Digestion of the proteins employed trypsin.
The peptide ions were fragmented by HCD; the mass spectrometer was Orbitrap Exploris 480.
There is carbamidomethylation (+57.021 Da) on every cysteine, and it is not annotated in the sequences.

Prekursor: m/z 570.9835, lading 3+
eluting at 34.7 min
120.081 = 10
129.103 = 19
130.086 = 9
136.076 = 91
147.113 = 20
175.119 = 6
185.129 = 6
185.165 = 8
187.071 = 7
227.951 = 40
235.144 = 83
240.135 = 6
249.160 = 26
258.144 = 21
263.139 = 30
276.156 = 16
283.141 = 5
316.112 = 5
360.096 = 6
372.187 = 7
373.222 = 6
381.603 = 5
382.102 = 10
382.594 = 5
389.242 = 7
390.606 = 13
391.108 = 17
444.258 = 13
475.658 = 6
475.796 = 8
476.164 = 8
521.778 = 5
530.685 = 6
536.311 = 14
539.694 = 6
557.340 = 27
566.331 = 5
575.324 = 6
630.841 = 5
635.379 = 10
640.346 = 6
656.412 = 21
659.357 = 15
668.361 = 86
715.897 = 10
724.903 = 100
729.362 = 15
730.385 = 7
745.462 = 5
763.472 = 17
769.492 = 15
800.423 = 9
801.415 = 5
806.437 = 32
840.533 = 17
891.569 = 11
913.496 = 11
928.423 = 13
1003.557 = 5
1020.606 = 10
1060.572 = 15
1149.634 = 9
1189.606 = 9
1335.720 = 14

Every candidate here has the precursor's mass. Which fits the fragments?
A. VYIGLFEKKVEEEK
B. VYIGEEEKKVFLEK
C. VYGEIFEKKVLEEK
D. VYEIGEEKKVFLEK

Candidate B. Compare the matched b and y ions: 7 for A, 15 for B, 8 for C and 13 for D.

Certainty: 0.99
Fragment assignments: y1 147.113 | y2 276.156 | y3 389.242 | y4 536.311 | y5 635.379 | y6 763.472 | y7 891.569 | y8 1020.606 | y9 1149.634 | y9^2 575.324 | y11 1335.720 | y11^2 668.361 | y12^2 724.903 | y13^2 806.437 | b2 263.139 | y1-H2O 129.103 | y1-NH3 130.086 | y2-H2O 258.144 | y6-H2O 745.462 | y9-H2O^2 566.331 | y10-H2O^2 630.841 | y11-H2O^2 659.357 | y12-H2O^2 715.897 | a2 235.144 | int. GE 187.071 | int. GEE 316.112 | Imm-F 120.081 | Imm-Y 136.076